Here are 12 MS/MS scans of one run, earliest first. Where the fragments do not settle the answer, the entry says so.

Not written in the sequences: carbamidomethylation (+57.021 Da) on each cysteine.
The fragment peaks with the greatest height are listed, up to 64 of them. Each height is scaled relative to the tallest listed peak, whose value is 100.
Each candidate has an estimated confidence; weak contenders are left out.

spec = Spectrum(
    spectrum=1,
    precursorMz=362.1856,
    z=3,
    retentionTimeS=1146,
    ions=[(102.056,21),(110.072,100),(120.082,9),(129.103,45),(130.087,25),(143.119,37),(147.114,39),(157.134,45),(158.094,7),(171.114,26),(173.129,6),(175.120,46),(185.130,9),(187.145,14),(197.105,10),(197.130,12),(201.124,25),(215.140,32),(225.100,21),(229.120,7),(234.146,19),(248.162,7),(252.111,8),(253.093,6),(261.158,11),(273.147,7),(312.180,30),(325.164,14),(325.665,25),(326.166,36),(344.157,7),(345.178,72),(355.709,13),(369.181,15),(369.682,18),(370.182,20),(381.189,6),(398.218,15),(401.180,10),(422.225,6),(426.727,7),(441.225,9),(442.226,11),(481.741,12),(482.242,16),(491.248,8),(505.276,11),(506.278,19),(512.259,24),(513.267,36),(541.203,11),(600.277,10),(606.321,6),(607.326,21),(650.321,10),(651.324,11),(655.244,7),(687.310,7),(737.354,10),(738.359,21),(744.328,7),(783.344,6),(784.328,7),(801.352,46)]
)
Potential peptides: {"VAIGGSSDHNK": "99%"}
Modifications: none
Formula: C44H73N15O17
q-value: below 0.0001
Neutral mass: 1083.535 Da
Order taken from the database: V1-A2, S7-D8
Interpreted peaks: H immonium (110.072), y1-H2O (129.103), y1-NH3 (130.087), a2 (143.119), y1 (147.114), b2 (171.114), y2 (261.158), y6²⁺ (344.157), y3-NH3 (381.189), y3 (398.218), y8²⁺ (401.180), y5 (600.277), y6 (687.310), y7 (744.328), y8-H2O (783.344), y8-NH3 (784.328), y8 (801.352)

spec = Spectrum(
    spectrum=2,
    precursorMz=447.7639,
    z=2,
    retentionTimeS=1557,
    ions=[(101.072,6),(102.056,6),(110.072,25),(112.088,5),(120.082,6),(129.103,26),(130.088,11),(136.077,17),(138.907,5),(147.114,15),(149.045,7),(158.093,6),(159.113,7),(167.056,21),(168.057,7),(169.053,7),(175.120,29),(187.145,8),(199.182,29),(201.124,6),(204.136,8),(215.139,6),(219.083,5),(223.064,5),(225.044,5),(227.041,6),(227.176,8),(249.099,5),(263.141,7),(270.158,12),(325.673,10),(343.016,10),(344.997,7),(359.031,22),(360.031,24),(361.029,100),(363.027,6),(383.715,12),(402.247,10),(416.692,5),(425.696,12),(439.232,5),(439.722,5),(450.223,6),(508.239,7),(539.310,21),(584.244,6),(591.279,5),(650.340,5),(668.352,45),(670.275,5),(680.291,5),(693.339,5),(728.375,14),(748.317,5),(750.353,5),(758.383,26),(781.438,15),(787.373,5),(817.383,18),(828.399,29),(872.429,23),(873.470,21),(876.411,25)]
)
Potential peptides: {"IIEHNLR": "98%"}
Modifications: none
Formula: C39H67N13O11
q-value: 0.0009
Neutral mass: 893.513 Da
Order taken from the database: N5-L6
Interpreted peaks: E immonium (102.056), H immonium (110.072), R-NH3 immonium (112.088), y1-NH3 (158.093), y1 (175.120), a2 (199.182), b2 (227.176), y4²⁺ (270.158), y5-H2O²⁺ (325.673), y3 (402.247), y4 (539.310), y5-H2O (650.340), y5 (668.352), y6 (781.438)

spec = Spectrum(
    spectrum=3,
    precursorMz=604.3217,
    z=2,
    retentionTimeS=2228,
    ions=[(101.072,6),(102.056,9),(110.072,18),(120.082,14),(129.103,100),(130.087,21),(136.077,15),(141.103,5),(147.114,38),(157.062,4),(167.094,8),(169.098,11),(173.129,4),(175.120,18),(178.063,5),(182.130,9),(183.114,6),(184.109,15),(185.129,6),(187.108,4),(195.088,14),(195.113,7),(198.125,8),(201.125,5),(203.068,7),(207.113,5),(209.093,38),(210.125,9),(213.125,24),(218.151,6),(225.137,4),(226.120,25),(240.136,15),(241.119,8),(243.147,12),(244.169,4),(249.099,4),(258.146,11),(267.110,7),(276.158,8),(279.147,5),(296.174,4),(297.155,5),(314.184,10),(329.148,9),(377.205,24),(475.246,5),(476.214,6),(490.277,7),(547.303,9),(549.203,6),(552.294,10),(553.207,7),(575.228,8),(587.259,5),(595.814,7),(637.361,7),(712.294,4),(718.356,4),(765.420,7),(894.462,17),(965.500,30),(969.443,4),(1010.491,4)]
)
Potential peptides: {"NKAEQFITEK": "99%"}
Modifications: none
Formula: C53H86N14O18
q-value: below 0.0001
Neutral mass: 1206.629 Da
Order taken from the database: none
Interpreted peaks: Q immonium (101.072), E immonium (102.056), F immonium (120.082), y1-H2O (129.103), y1-NH3 (130.087), y1 (147.114), b2-H2O (225.137), b2-NH3 (226.120), b2 (243.147), y2-H2O (258.146), y2 (276.158), b3-H2O (296.174), b3-NH3 (297.155), b3 (314.184), internal-AEQ (329.148), y3 (377.205), internal-AEQF (476.214), y9²⁺ (547.303), precursor-NH3²⁺ (595.814), y5 (637.361), b6 (718.356), y6 (765.420), y7 (894.462), y8 (965.500)

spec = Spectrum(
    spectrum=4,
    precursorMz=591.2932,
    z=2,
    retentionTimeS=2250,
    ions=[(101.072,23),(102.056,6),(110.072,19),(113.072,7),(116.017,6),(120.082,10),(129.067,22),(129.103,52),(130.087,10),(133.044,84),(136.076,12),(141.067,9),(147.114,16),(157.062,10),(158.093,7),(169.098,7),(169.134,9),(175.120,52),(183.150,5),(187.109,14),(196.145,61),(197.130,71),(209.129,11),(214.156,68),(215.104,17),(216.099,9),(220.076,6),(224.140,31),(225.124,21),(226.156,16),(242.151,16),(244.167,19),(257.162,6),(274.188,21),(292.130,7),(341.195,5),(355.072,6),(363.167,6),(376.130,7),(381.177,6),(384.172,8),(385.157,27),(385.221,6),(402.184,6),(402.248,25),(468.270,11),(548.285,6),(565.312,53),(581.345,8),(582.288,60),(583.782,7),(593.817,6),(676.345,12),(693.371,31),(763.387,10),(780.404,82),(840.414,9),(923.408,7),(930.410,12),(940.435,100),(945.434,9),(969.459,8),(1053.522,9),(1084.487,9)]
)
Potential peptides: {"QLCSQYQVR": "99%"}
Modifications: only the fixed ones
Formula: C49H80N16O16S
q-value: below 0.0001
Neutral mass: 1180.572 Da
Order taken from the database: none
Interpreted peaks: a1 (101.072), C(cam) immonium (133.044), Y immonium (136.076), y1-NH3 (158.093), y1 (175.120), a2 (214.156), internal-SQ (216.099), b2-H2O (224.140), b2-NH3 (225.124), b2 (242.151), y2-NH3 (257.162), y2 (274.188), internal-QY (292.130), internal-CSQ (376.130), b3-H2O (384.172), b3-NH3 (385.157), y3-NH3 (385.221), b3 (402.184), y3 (402.248), y4-NH3 (548.285), y4 (565.312), precursor-H2O²⁺ (582.288), y5-NH3 (676.345), y5 (693.371), y6 (780.404), y7-NH3 (923.408), y7 (940.435), y8 (1053.522)

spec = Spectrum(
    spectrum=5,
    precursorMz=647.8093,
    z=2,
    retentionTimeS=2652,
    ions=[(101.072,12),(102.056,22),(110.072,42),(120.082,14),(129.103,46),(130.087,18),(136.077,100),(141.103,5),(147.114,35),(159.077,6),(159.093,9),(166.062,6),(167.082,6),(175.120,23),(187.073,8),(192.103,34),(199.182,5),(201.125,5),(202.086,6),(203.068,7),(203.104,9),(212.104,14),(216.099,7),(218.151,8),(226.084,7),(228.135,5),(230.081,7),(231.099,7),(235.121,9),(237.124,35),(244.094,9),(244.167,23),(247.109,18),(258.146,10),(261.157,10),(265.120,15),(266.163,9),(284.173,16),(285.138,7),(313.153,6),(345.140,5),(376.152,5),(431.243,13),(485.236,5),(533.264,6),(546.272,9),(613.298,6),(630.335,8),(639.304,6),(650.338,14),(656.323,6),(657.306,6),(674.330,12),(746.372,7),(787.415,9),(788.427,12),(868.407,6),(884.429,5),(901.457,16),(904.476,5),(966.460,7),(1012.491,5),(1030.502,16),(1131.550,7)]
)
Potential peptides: {"YTENLQDFHK": "99%"}
Modifications: none
Formula: C58H83N15O19
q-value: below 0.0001
Neutral mass: 1293.604 Da
Order taken from the database: none
Interpreted peaks: Q immonium (101.072), E immonium (102.056), H immonium (110.072), F immonium (120.082), y1-H2O (129.103), y1-NH3 (130.087), Y immonium (136.077), y1 (147.114), internal-TE-CO (203.104), internal-EN-CO (216.099), internal-EN-H2O (226.084), internal-NL (228.135), internal-TE (231.099), a2 (237.124), internal-EN (244.094), b2-H2O (247.109), b2 (265.120), y2-H2O (266.163), y2 (284.173), internal-FH (285.138), internal-TEN (345.140), b3-H2O (376.152), y3 (431.243), internal-ENLQ (485.236), y4 (546.272), precursor-NH3²⁺ (639.304), y5-H2O (656.323), y5-NH3 (657.306), y5 (674.330), y6 (787.415), y7-NH3 (884.429), y7 (901.457), y8-H2O (1012.491), y8 (1030.502), y9 (1131.550)

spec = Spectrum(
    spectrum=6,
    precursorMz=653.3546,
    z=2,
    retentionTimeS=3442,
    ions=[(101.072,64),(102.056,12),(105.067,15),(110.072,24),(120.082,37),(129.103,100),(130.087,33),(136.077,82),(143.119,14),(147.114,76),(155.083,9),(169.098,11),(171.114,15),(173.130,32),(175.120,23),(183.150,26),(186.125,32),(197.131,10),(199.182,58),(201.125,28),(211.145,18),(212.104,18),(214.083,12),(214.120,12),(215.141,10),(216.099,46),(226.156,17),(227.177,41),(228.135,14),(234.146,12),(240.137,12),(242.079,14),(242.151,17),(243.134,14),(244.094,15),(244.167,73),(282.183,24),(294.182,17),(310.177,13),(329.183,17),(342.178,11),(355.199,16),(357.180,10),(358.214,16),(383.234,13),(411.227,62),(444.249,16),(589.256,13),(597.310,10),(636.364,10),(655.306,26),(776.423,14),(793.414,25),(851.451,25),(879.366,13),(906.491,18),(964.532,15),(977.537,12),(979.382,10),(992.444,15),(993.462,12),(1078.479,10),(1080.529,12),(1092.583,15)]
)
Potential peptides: {"SLQALSANSSSLK": "80%", "anything else": "20%"}
Neutral mass: 1304.695 Da
Interpreted peaks: Q immonium (101.072), y1-H2O (129.103), y1-NH3 (130.087), y1 (147.114), a2 (173.130), b2 (201.125), b3 (329.183), y8 (793.414), y9 (906.491), y10 (977.537)

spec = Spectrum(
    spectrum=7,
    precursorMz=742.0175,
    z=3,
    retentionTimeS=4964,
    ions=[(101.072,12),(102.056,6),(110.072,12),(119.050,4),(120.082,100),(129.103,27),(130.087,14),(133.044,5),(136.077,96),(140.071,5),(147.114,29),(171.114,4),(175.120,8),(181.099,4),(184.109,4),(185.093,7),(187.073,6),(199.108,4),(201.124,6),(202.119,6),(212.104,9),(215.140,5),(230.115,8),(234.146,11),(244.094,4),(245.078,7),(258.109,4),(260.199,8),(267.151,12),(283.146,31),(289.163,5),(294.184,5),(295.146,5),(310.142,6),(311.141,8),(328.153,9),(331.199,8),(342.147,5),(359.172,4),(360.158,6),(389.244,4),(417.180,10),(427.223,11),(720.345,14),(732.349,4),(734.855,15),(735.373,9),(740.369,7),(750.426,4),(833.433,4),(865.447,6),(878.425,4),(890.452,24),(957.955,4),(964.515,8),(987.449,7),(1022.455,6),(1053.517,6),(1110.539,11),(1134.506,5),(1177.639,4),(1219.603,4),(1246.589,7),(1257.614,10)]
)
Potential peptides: {"YFDEQNSYNVVDKNDFVK": "90%"}
Modifications: none
Formula: C100H142N24O34
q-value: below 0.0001
Neutral mass: 2223.031 Da
Order taken from the database: Y1-F2, D3-Y8, N9-V10, K13-V17
Interpreted peaks: Q immonium (101.072), E immonium (102.056), F immonium (120.082), y1-H2O (129.103), y1-NH3 (130.087), Y immonium (136.077), y1 (147.114), internal-EQ-CO (230.115), internal-DE (245.078), internal-EQ (258.109), a2 (283.146), b2 (311.141), y6 (750.426), y7 (865.447), y8 (964.515), y10 (1177.639)

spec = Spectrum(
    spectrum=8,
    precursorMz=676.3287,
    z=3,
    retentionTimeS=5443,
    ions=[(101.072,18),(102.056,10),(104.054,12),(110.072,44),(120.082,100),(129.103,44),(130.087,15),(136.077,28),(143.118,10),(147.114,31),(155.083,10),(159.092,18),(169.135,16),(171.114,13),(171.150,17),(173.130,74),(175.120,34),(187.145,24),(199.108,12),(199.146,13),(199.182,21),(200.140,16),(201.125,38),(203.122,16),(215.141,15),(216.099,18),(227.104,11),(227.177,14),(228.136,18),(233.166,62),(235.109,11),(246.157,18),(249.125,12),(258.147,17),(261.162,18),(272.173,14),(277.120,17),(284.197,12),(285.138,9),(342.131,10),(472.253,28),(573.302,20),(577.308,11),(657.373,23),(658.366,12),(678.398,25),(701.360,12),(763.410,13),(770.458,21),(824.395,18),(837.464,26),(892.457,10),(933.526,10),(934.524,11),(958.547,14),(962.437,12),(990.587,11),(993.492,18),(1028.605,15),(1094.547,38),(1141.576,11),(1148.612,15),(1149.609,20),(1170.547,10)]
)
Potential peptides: {"MVGPMVELPEDQQTPEAR": "90%"}
Modifications: none
Formula: C85H139N23O30S2
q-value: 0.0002
Neutral mass: 2025.964 Da
Order taken from the database: M1-L8, P9-Q12, P15-E16
Interpreted peaks: Q immonium (101.072), E immonium (102.056), M immonium (104.054), y1 (175.120), a2 (203.122), y2 (246.157), y4 (472.253), y5 (573.302), y6 (701.360), y10 (1170.547)
Likely also present: TVTNYLNSLAPR/2 at m/z 674.87, with b2 (201.125), y2 (272.173), y6 (657.373), y7 (770.458), y8 (933.526), y10 (1148.612)

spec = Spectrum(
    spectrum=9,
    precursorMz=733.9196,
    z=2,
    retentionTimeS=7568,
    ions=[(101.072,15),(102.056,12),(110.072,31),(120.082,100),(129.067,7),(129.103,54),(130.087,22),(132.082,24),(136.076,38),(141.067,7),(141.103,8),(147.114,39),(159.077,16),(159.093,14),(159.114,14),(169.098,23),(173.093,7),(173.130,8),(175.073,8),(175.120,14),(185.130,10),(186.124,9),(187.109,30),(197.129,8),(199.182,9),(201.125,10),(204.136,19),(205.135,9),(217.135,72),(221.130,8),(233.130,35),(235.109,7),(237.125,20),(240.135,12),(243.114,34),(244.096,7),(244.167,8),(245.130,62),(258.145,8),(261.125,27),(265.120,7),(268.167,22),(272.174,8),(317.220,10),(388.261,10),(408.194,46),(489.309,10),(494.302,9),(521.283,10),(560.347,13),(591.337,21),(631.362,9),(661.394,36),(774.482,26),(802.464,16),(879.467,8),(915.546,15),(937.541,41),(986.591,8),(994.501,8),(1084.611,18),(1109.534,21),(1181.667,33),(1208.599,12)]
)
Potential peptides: {"VSVPFYITATALGK": "99%"}
Modifications: none
Formula: C70H111N15O19
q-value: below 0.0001
Neutral mass: 1465.825 Da
Order taken from the database: V1-S2
Interpreted peaks: F immonium (120.082), y1-H2O (129.103), y1-NH3 (130.087), Y immonium (136.076), y1 (147.114), a2 (159.114), b2-H2O (169.098), internal-TA (173.093), internal-AL (185.130), y2-H2O (186.124), b2 (187.109), internal-VP (197.129), y2 (204.136), internal-PF-CO (217.135), internal-PF (245.130), b3-H2O (268.167), y3 (317.220), y4 (388.261), internal-PFY (408.194), y5 (489.309), internal-PFYI (521.283), y6 (560.347), y11²⁺ (591.337), y7 (661.394), y8 (774.482), y9 (937.541), y10 (1084.611), y11 (1181.667)

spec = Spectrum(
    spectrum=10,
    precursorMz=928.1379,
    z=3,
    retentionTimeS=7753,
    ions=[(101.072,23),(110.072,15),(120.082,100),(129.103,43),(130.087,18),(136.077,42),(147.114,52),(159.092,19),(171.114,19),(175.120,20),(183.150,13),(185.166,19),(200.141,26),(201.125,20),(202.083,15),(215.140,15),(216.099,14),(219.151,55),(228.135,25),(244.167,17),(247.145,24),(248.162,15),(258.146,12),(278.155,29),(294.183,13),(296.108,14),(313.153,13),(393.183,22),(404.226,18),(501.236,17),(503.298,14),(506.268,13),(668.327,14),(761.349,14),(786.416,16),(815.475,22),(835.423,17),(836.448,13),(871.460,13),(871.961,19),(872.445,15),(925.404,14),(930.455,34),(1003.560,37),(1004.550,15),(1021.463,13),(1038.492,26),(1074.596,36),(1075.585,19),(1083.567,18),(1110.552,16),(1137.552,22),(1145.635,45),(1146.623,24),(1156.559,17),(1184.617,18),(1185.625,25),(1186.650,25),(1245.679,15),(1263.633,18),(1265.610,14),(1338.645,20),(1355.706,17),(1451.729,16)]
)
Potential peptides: {"QSNSHEELIVASNEVAASTAQLVAASR": "90%"}
Modifications: none
Formula: C115H192N36O44
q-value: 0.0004
Neutral mass: 2781.392 Da
Order taken from the database: Q1-S2, N3-L8, A11-V15, S18-T19, A20-L22, A24-S26
Interpreted peaks: a1 (101.072), H immonium (110.072), y1 (175.120), b2 (216.099), internal-VAS (258.146), y4 (404.226), y5 (503.298), b14-NH3²⁺ (761.349), y8 (815.475), b8 (925.404), y10 (1003.560), b9-NH3 (1021.463), b9 (1038.492), y11 (1074.596), b10 (1137.552), y12 (1145.635)

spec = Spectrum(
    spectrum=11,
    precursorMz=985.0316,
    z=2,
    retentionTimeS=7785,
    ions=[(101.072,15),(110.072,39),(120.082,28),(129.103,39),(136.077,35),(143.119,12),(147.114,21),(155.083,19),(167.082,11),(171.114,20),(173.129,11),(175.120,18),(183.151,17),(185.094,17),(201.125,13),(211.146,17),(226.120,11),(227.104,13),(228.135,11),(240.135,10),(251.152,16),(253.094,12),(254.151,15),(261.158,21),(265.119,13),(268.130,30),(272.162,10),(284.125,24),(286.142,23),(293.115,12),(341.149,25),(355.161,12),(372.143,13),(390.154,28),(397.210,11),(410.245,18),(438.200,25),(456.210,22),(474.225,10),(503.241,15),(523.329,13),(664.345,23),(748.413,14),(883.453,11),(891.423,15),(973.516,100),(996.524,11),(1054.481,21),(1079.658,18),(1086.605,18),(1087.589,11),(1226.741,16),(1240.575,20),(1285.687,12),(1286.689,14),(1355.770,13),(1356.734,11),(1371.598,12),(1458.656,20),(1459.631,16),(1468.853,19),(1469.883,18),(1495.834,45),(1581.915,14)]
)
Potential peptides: {"IPGGEVTDSEVLDGILLNK": "60%", "anything else": "40%"}
Neutral mass: 1968.049 Da
Interpreted peaks: y1-H2O (129.103), y1 (147.114), a2 (183.151), b2 (211.146), y2 (261.158)

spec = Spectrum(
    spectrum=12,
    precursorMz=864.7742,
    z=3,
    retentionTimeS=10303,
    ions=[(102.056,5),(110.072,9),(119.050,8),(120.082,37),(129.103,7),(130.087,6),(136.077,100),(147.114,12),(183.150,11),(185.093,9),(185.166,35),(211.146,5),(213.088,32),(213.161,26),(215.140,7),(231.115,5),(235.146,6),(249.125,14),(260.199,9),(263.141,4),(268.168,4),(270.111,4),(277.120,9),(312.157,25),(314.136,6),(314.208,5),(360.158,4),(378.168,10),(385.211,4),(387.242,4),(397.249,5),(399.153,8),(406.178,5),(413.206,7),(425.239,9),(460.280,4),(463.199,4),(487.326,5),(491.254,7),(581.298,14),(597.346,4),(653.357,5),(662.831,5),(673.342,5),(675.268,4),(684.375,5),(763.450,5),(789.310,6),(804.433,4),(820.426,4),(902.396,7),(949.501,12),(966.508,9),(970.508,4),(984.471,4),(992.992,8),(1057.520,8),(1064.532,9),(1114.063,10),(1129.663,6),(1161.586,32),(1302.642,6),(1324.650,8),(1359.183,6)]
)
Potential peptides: {"EFFGPILTTYVYPDGEFENIIK": "90%"}
Modifications: none
Formula: C125H178N24O36
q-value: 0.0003
Neutral mass: 2591.301 Da
Order taken from the database: E1-F2, F3-L7, T8-V11, G15-E18, N19-I20
Interpreted peaks: a1 (102.056), F immonium (120.082), y1-H2O (129.103), y1-NH3 (130.087), Y immonium (136.077), y1 (147.114), internal-PI-CO (183.150), internal-PD-CO (185.093), internal-PI (211.146), internal-PD (213.088), internal-LT (215.140), internal-YV-CO (235.146), a2 (249.125), y2 (260.199), internal-YV (263.141), internal-GPI (268.168), internal-PDG (270.111), b2 (277.120), internal-PDGE (399.153), b3-H2O (406.178), b4-H2O (463.199), y4 (487.326), y10²⁺ (581.298), y11²⁺ (662.831), b6-H2O (673.342), internal-PDGEFE (675.268), b7 (804.433), y8 (949.501), y9 (1064.532), y10 (1161.586), y11 (1324.650)
Likely also present: VITPDVILDYVLESEEIRQEFPNASHAELK/4 at m/z 864.45, with b2 (213.161), b3 (314.208), y4 (460.280), y6 (684.375), y9 (966.508)

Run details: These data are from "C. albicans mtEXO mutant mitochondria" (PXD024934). Organism(s): Candida albicans. Sample details: material: isolated mitochondria; extract: FASP trypsin digest. Digestion was done with trypsin. Instrument = LTQ Orbitrap Elite; fragmentation = HCD.